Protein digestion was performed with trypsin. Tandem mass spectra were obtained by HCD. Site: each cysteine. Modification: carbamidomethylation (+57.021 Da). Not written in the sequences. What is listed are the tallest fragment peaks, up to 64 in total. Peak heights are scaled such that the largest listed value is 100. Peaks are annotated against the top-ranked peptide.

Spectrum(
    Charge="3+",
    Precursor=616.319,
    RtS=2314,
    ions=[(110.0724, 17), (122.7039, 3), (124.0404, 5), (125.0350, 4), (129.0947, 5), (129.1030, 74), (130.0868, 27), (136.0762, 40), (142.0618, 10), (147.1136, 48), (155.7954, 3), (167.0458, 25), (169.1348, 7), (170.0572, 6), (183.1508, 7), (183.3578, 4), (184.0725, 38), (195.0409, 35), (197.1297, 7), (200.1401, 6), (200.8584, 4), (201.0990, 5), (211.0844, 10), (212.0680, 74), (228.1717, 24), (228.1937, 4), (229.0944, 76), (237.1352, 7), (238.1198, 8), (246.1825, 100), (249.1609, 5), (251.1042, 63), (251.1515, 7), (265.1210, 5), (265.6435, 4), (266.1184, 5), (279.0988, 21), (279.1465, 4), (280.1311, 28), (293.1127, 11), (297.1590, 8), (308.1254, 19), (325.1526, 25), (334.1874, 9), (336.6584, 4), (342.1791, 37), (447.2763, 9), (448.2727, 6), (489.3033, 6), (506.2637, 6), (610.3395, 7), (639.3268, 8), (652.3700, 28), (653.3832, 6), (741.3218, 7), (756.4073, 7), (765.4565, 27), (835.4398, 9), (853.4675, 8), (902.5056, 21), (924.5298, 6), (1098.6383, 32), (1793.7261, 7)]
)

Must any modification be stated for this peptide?
No.

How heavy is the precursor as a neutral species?
Result 1845.935 Da; calc: (m/z − 1.00728) × 3.

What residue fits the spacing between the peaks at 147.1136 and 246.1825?
Here the gap is 99.0689, a match for valine (V) with its residue mass of 99.0684.

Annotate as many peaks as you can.
110.0724 imm H
129.1030 y1-H2O
130.0868 y1-NH3
136.0762 imm Y
147.1136 y1
169.1348 int(PV-CO)
197.1297 int(PV)
201.0990 a2
211.0844 b2-H2O
212.0680 b2-NH3
228.1717 y2-H2O
229.0944 b2
237.1352 int(VH)
246.1825 y2
251.1042 int(DY-CO)
251.1515 int(HL)
265.1210 int(YE-CO)
279.0988 int(DY)
293.1127 int(YE)
325.1526 b3-NH3
334.1874 int(PVH)
342.1791 b3
447.2763 int(PVHL)
489.3033 y4
506.2637 int(YKDV)
610.3395 int(PVHLY)
652.3700 y5
765.4565 y6
1098.6383 y9

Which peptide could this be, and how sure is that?
NNIDYEPVHLYKDVK (confident)